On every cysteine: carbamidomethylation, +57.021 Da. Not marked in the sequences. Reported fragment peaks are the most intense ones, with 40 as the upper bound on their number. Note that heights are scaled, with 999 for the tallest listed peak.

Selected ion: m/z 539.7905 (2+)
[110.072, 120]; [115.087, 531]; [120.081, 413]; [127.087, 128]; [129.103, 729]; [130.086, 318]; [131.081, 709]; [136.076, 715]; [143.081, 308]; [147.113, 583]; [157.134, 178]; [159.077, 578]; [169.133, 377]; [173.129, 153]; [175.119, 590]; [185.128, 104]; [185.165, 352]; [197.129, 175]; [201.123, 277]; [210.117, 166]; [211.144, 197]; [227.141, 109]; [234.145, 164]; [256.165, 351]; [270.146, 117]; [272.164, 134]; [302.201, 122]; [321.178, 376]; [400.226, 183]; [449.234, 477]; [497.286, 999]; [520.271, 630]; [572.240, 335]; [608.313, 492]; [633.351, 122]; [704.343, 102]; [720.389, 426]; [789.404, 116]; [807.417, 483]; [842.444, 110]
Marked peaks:
147.113	y1+ +K
234.145	y2+ +S
321.178	y3+ +S
449.234	y5+ +GA
520.271	y6+ +A
633.351	y7+ +I
720.389	y8+ +S
807.417	y9+ +S
159.077	b2+ +SA
272.164	b3+ +L
129.103	y1-H2O+
130.086	y1-NH3+
789.404	y9-H2O+
131.081	a2+
Putative peptide: SALSSIAGASSK
Match probability: 0.99
Modified residues: none
Matched intensity: 43%
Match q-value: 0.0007
Protein: Dynein intermediate chain (PTTT1_LOCUS25691, A0A8J9S7F1)
Position in protein: 373-384
Measured neutral mass: 1077.566 Da
Residues the ladder does not order: S1-A2, G8-A9

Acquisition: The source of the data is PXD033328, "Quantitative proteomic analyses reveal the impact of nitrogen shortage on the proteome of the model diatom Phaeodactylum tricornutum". The sample was taken from Phaeodactylum tricornutum. The sample: strain: Pt1 CCMP2561; material: cells; time: 7 days. Digestion enzyme: trypsin. The fragmentation method was HCD, and the measurements were made on Q Exactive HF.